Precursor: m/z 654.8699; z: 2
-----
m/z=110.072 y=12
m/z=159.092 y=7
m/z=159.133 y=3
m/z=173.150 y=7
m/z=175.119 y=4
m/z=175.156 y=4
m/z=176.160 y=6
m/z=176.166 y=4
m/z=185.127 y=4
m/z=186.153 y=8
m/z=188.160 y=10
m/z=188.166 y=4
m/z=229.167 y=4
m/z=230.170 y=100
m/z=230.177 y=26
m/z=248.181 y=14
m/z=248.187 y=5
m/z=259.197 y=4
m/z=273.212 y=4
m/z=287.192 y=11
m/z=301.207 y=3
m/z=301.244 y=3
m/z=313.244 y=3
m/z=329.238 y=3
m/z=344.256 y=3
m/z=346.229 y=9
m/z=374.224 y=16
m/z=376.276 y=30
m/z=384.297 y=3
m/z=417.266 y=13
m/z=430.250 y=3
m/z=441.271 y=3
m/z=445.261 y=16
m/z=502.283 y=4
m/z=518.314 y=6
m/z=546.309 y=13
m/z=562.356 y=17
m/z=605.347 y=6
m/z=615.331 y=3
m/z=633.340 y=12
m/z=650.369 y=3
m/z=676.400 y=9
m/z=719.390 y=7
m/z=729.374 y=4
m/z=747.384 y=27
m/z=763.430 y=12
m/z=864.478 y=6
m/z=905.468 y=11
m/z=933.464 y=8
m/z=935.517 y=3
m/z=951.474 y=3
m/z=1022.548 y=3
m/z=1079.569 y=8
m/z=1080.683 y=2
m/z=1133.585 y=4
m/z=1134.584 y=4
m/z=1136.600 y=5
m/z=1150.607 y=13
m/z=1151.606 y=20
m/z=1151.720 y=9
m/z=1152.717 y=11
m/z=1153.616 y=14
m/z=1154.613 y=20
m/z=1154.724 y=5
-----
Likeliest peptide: [+229.1629]-GSATSNWK[+229.1629] (0.99)
PTMs: a TMT 6/10/11-plex tag on the N-terminus and a TMT 6/10/11-plex tag on K8 | Chemical formula: C52[13C]8H95N13[15N]2O17 | Calculated mass: 1307.7239 Da | Mass error: +1.0 ppm | Explained intensity: 57% | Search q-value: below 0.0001 | Source protein: Transcriptional repressor p66-alpha (GATAD2A, Q86YP4) | Measured neutral mass: 1307.725 Da | Order taken from the database: none
Fragment ions: 376.276 (y1) | 562.356 (y2) | 676.400 (y3) | 763.430 (y4) | 864.478 (y5) | 935.517 (y6) | 1022.548 (y7) | 287.192 (b1) | 374.224 (b2) | 445.261 (b3) | 546.309 (b4) | 633.340 (b5) | 747.384 (b6) | 933.464 (b7) | 615.331 (b5-H2O) | 729.374 (b6-H2O) | 259.197 (a1) | 346.229 (a2) | 417.266 (a3) | 518.314 (a4) | 605.347 (a5) | 719.390 (a6) | 905.468 (a7) | 159.092 (W immonium) | 230.170 (intact tag)

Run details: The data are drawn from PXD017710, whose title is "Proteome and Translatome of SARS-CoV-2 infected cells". The analysed material came from Homo sapiens. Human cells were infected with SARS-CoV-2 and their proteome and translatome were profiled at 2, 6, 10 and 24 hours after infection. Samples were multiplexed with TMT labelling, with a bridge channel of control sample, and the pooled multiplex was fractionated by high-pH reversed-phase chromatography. Sample conditions: run type: fraction series; material: cells; fraction: 6. The protease here was trypsin. Spectra were recorded on Q Exactive HF using HCD fragmentation.